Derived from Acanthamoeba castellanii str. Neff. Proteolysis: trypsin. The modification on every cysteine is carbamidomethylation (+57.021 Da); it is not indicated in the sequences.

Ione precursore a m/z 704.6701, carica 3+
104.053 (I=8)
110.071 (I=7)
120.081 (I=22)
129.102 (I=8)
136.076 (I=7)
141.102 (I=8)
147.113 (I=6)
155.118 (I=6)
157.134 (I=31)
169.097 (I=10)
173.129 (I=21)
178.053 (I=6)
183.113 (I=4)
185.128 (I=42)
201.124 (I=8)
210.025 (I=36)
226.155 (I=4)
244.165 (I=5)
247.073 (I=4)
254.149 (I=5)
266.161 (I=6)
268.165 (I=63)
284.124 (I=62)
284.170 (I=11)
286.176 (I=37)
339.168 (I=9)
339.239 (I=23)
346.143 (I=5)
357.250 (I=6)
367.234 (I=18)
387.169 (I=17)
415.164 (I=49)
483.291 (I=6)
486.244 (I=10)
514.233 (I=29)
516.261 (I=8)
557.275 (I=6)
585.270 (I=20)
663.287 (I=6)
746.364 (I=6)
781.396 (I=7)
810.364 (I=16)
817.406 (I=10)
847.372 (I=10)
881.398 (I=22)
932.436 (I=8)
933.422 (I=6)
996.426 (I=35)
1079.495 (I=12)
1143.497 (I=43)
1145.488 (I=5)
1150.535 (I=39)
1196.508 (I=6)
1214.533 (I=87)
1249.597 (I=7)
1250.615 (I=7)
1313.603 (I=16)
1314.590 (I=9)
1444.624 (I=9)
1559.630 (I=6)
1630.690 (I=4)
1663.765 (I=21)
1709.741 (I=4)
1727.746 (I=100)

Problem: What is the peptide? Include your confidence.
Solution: LATVPADMVAFDAFM[+15.9949]TMHK
Confidence: 90%
Alternatives: LATVPADMVAFDAFMTM[+15.9949]HK - 10%

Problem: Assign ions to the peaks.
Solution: imm. M at 104.053; imm. H at 110.071; imm. F at 120.081; y1-H2O at 129.102; int. PA-CO at 141.102; y1 at 147.113; a2 at 157.134; int. PA at 169.097; int. TV-CO at 173.129; int. TV-H2O at 183.113; b2 at 185.128; int. TV at 201.124; int. DM at 247.073; y2-H2O at 266.161; b3-H2O at 268.165; int. PAD at 284.124; y2 at 284.170; b3 at 286.176; int. DMV at 346.143; b4-H2O at 367.234; int. PADM at 415.164; int. PADMV at 514.233; y4 at 516.261; int. PADMVA at 585.270; y5 at 663.287; y6-CH4SO at 746.364; b8-H2O at 781.396; y6 at 810.364; y7-CH4SO at 817.406; y7 at 881.398; y8 at 996.426; y9-CH4SO at 1079.495; y9 at 1143.497; y10-CH4SO at 1150.535; y10-H2O at 1196.508; y10 at 1214.533; y11-CH4SO at 1249.597; y11 at 1313.603; y12 at 1444.624; y14 at 1630.690; y15-CH4SO at 1663.765; y15-H2O at 1709.741; y15 at 1727.746

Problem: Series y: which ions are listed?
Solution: y1, y2, y4, y5, y6, y7, y8, y9, y10, y11, y12, y14 and y15.